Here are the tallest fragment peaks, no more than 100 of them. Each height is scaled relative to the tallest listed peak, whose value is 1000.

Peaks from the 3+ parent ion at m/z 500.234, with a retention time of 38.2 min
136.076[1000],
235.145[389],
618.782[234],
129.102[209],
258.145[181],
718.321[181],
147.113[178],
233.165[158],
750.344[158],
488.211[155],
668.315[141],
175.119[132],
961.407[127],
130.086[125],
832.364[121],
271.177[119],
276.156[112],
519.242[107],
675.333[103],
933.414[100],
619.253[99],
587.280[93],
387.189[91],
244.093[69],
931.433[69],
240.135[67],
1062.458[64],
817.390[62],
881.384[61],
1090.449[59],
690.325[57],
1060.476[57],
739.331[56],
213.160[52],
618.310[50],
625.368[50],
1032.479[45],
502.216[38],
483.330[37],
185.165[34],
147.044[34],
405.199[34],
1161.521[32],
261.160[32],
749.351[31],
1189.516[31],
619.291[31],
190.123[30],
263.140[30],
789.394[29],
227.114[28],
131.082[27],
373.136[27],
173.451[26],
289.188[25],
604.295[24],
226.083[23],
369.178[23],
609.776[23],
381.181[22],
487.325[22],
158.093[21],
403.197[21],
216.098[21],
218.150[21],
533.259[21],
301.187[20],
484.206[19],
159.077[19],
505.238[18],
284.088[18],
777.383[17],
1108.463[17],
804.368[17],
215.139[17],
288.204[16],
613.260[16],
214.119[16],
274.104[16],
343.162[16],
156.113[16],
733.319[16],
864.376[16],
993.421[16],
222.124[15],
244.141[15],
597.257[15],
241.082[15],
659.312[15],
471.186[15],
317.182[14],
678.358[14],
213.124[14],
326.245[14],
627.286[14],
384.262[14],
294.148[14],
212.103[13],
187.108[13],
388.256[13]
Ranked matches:
  YVSREDMVNEEK: 99%
Molecular formula: C62H99N17O24S; Share of listed intensity explained: 56%; Backbone bonds with an ion: 10 of 11; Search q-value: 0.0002; Protein match: Uncharacterized protein (HMPREF0397_0711, D5RBX6); Position in protein: 205-216
Peak identities: y1 = 147.113, y2 = 276.156, y3 = 405.199, y4 = 519.242, y5 = 618.310, y6 = 749.351, y7 = 864.376, y8 = 993.421, y10 2+ = 618.782, y11 2+ = 668.315, b2 = 263.140, b6 = 750.344, b7 = 881.384, y1-H2O = 129.102, y1-NH3 = 130.086, y2-H2O = 258.145, y3-H2O = 387.189, y4-NH3 = 502.216, y8-H2O 2+ = 488.211, y10-H2O 2+ = 609.776, y11-H2O 2+ = 659.312, b6-NH3 = 733.319, a2 = 235.145, int. VS = 187.108, int. VN = 214.119, int. NE-CO = 216.098, int. NE-H2O = 226.083, int. NE = 244.093, int. SR = 244.141, int. VNE = 343.162, int. NEE = 373.136, Imm-Y = 136.076

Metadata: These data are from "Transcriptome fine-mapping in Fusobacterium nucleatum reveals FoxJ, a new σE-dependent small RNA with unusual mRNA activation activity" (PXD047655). The biological material was derived from Fusobacterium nucleatum subsp. nucleatum ATCC 23726. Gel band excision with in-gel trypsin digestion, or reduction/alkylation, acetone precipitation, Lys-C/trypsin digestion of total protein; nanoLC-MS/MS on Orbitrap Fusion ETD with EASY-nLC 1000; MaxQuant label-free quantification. Sample details: strain: ATCC 23726; material: cells; genome: NZ_CP028109.1. The digestion used trypsin. Instrument: Orbitrap Fusion, HCD.